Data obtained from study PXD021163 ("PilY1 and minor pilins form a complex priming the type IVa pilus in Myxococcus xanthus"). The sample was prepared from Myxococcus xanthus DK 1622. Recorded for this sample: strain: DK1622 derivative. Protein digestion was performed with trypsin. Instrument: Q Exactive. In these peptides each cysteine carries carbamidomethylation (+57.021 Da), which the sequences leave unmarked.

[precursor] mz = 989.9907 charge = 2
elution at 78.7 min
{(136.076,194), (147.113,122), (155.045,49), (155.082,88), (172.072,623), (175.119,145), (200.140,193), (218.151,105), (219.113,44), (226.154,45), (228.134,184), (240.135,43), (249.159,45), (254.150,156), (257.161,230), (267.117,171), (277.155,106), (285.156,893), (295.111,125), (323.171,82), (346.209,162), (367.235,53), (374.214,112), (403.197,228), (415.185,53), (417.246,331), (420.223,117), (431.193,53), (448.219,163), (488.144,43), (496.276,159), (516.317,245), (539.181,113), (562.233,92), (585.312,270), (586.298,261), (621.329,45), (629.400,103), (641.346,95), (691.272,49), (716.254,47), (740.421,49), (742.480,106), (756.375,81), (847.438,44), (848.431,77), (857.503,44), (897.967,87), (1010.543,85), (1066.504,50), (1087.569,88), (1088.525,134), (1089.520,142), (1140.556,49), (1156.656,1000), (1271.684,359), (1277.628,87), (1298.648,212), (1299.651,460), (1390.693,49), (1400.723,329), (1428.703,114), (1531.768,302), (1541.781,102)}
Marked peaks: y12 1156.656, b3 285.156, b2 172.072, y13 1271.684, y5 417.246, y14 1400.723, y15 1531.768, y6 516.317, a3 257.161, Imm-Y 136.076, y2-H2O 200.140, NL internal 228.134, YM-CO internal 267.117, b4 448.219, y4 346.209, YM internal 295.111, y1 147.113, a4 420.223, YMED internal 539.181, LY internal 277.155, y8 742.480, y2 218.151, y7 629.400, PTTDLL internal 641.346, b5-NH3 562.233, DPTT internal 415.185, b4-NH3 431.193, b6-NH3 691.272, b2-NH3 155.045, LY-CO internal 249.159, y9 857.503
Candidates:
1. GNLYMEDPTTDLLVAGAAK (99%)
Mods: none
Elemental formula: C86H139N21O30S
Calculated monoisotopic mass: 1977.9717 Da
Precursor mass error: -2.5 ppm
Explained intensity: 64%
Bond coverage: 14 of 18
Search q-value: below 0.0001
Taxon: Myxococcus xanthus
Observed mass: 1977.967 Da
Residues the ladder does not order: G1-N2, P8-T10, G16-A17